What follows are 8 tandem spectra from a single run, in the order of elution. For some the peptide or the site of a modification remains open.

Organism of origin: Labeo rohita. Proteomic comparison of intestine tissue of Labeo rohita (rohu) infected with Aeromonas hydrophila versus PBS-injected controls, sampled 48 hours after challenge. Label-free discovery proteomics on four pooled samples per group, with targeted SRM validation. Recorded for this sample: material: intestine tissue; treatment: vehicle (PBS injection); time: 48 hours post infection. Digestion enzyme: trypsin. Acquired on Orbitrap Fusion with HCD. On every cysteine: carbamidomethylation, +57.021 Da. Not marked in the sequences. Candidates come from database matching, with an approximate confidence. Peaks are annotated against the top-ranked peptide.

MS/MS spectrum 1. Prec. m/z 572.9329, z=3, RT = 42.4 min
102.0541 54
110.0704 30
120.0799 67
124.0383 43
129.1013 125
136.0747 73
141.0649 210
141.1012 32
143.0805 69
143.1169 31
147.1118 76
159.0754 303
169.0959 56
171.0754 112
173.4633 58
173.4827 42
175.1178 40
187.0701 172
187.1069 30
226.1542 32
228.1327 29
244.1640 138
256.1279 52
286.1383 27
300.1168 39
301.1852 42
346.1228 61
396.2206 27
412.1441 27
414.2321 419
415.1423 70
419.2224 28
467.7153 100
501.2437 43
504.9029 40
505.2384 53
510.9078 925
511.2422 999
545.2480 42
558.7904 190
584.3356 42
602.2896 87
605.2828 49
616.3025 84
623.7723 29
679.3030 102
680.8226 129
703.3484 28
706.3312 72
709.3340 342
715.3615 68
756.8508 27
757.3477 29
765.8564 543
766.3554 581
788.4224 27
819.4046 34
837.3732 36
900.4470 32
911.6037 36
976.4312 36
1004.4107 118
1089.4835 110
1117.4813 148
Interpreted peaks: y1 147.1118, y2 244.1640, y3 301.1852, y4 414.2321, y6 584.3356, y8 788.4224, y11²⁺ 558.7904, y12²⁺ 616.3025, y13²⁺ 680.8226, y14²⁺ 709.3340, y15²⁺ 765.8564, y15³⁺ 510.9078, b2 187.0701, b3 300.1168, y1-H2O 129.1013, y2-H2O 226.1542, y4-H2O 396.2206, y15-H2O²⁺ 756.8508, y15-NH3²⁺ 757.3477, a2 159.0754, internal P[+15.9949]GED 415.1423, Imm-E 102.0541, Imm-F 120.0799, y15³⁺+i 511.2422, y15²⁺+i 766.3554
Proposed peptides:
* GEP[+15.9949]GEDGRDGFGIP[+15.9949]GPK	very likely
Elemental formula: C72H109N21O28

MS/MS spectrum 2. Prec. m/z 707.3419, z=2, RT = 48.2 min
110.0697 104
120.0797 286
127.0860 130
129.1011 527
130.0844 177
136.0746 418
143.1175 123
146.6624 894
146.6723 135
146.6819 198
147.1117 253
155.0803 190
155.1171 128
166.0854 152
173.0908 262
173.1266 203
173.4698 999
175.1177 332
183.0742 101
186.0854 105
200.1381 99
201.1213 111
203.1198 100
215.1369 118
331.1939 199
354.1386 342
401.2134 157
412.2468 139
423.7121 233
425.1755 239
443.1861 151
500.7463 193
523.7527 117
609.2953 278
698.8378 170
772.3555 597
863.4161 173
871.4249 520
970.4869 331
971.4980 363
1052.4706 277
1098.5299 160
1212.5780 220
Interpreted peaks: y1 175.1177, y5 609.2953, y6 772.3555, y7 871.4249, y8 970.4869, b6 443.1861, b2-H2O 183.0742, b5-H2O 354.1386, b6-H2O 425.1755, a2 173.0908, internal AGG 186.0854, Imm-Y 136.0746, y8+i 971.4980
Proposed peptides:
* EAGGGAVVYSYSPR selected as M+1	very likely
Elemental formula: C62H93N17O21

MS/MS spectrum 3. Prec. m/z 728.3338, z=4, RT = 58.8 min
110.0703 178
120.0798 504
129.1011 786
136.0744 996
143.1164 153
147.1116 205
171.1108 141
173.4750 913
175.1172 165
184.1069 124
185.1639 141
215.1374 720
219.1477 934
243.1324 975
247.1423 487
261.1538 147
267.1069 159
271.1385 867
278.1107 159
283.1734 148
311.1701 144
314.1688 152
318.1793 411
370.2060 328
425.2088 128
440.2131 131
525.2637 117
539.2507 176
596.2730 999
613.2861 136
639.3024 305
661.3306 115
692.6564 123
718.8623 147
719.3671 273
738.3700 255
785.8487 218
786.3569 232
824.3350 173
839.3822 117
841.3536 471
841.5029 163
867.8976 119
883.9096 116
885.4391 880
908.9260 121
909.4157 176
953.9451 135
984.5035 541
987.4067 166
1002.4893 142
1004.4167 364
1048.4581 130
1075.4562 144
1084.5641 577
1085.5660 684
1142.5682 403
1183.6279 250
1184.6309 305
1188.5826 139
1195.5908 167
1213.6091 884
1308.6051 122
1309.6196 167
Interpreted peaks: y1 175.1172, y3 425.2088, y4 539.2507, y5 596.2730, y7 841.3536, y8 1004.4167, y9 1075.4562, b2 247.1423, b3 318.1793, y7-NH3 824.3350, b18-H2O²⁺ 908.9260, b18-NH3²⁺ 909.4157, a2 219.1477, internal VNG 271.1385, Imm-H 110.0703, Imm-F 120.0798, Imm-Y 136.0744
Proposed peptides:
* FVAVNGATAHPHFDPDGTAYNMGNSYR selected as M+1	toss-up
* FVAVN[+0.9840]GATAHPHFDPDGTAYNMGNSYR	long shot

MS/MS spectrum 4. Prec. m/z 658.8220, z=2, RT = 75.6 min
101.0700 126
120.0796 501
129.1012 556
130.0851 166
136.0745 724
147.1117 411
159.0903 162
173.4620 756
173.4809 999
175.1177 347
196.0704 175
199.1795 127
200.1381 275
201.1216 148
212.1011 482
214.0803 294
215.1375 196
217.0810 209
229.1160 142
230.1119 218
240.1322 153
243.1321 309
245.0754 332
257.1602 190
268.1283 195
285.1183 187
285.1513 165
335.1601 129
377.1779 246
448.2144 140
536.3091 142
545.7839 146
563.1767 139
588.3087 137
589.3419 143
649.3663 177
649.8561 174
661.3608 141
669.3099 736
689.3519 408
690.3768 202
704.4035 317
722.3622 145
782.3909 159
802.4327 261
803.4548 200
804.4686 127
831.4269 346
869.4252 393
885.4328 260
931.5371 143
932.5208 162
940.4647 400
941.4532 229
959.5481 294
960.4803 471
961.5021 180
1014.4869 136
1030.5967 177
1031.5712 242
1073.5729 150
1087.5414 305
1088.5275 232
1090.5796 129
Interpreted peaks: y1 175.1177, y5 669.3099, y5²⁺ 335.1601, y6 782.3909, y7 869.4252, y8 940.4647, y9 1087.5414, b2 230.1119, b3 377.1779, b4 448.2144, b2-H2O 212.1011, Imm-F 120.0796
Proposed peptides:
* [+43.0058]-SVFASLPHMER	likely

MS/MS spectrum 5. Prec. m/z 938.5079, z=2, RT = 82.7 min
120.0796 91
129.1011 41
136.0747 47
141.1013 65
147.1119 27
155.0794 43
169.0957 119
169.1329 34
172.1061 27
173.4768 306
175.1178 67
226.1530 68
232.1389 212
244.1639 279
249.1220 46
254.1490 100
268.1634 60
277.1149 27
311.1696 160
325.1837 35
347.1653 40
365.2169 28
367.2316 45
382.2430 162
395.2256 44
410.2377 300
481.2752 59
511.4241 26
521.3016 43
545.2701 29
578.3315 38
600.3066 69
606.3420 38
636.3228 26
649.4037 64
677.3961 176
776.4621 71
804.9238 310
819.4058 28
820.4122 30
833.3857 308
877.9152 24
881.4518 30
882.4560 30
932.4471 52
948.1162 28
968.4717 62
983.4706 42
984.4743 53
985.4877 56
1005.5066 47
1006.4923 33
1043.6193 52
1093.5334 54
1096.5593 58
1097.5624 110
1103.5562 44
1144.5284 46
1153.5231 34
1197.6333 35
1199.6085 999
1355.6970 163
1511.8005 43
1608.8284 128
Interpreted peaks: y1 175.1178, y2 232.1389, y3 347.1653, y8 833.3857, y9 932.4471, y12 1199.6085, y12²⁺ 600.3066, y14 1355.6970, y16 1511.8005, y17 1608.8284, y17²⁺ 804.9238, b2 169.0957, b3 268.1634, b4 365.2169, b6 521.3016, b7 578.3315, b8 677.3961, b12 1043.6193, a2 141.1013, a8 649.4037, internal PG 155.0794, internal VPG 254.1490, internal PGVG 311.1696, internal VPGL 367.2316, internal PGVGV 410.2377, Imm-F 120.0796
Proposed peptides:
* APVPGVGVPGLVPGQGFN[+0.9840]GR	near certain
Elemental formula: C85H134N24O24

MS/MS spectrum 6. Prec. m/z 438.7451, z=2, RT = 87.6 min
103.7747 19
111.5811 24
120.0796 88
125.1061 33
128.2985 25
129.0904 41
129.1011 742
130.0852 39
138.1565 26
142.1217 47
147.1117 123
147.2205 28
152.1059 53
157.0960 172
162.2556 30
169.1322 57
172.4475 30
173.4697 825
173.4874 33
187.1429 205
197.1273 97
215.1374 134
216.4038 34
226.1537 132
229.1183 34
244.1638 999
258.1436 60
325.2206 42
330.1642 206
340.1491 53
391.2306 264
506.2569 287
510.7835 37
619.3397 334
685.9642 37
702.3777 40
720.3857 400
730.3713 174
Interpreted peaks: y1 147.1117, y2 244.1638, y3 391.2306, y4 506.2569, y5 619.3397, y6 720.3857, b1 157.0960, b2 258.1436, b6 730.3713, y1-NH3 130.0852, y2-H2O 226.1537, y6-H2O 702.3777, a1 129.1011, internal TI-CO 187.1429, internal TI-H2O 197.1273, internal TI 215.1374, internal ID 229.1183, internal TID 330.1642, Imm-F 120.0796
Proposed peptides:
* [+43.0058]-LTIDFPK	very likely
Elemental formula: C41H65N9O12
Source protein: Gastrotropin-like protein (ROHU_003058, A0A498LG54)

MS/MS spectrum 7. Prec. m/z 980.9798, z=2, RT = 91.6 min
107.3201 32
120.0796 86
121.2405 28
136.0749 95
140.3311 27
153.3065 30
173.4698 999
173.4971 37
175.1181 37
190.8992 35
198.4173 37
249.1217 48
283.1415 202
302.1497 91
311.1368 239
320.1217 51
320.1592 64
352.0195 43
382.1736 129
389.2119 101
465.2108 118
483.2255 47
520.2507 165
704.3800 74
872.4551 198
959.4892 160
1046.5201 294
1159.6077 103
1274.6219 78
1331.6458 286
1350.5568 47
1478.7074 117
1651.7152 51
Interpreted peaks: y4 389.2119, y5 520.2507, y7 704.3800, y9 872.4551, y10 959.4892, y11 1046.5201, y12 1159.6077, y13 1274.6219, y14 1331.6458, y15 1478.7074, b2 311.1368, b3 382.1736, b4 483.2255, b4-H2O 465.2108, a2 283.1415, internal TF 249.1217, internal IMG 302.1497, internal FGN[+0.9840] 320.1217, internal FAT 320.1592, Imm-F 120.0796, Imm-Y 136.0749
Proposed peptides:
* YFATFGN[+0.9840]LSSPAAIMGNAK	near certain
Elemental formula: C89H133N21O27S
Source protein: Hemoglobin subunit beta-like protein (ROHU_017594, A0A498MT06)

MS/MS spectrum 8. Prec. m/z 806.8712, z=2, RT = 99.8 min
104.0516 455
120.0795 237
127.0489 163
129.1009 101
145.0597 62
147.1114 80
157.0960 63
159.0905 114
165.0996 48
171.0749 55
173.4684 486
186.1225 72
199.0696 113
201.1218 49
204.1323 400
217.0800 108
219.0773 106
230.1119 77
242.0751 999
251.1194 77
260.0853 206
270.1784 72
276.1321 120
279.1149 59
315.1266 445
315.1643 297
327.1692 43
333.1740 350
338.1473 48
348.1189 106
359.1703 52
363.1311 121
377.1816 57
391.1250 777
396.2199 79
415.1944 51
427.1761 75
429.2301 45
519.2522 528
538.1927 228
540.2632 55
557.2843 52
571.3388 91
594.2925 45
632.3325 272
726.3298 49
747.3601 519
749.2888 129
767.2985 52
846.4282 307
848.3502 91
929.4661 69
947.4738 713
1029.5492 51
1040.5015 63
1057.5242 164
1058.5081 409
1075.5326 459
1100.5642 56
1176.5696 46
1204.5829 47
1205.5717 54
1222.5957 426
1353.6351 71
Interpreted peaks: y1 147.1114, y2 204.1323, y3 333.1740, y4 519.2522, y5 632.3325, y6 747.3601, y7 846.4282, y8 947.4738, y9 1075.5326, y10 1222.5957, y11 1353.6351, b1 145.0597, b2 260.0853, b3 391.1250, b4 538.1927, b6 767.2985, y1-H2O 129.1009, y2-H2O 186.1225, y3-H2O 315.1643, y8-H2O 929.4661, y9-H2O 1057.5242, y9-NH3 1058.5081, y10-H2O 1204.5829, y10-NH3 1205.5717, y12-NH3²⁺ 726.3298, b2-H2O 242.0751, b6-H2O 749.2888, b7-H2O 848.3502, a3 363.1311, internal TV 201.1218, internal QT 230.1119, internal MF-CO 251.1194, internal FQ 276.1321, internal MF 279.1149, internal FQT-H2O 359.1703, internal FQT 377.1816, internal DLW 415.1944, internal TVDL 429.2301, Imm-M 104.0516, Imm-F 120.0795, Imm-W 159.0905
Proposed peptides:
* [+43.0058]-TDMFQTVDLWEGK	very likely
Elemental formula: C71H105N17O24S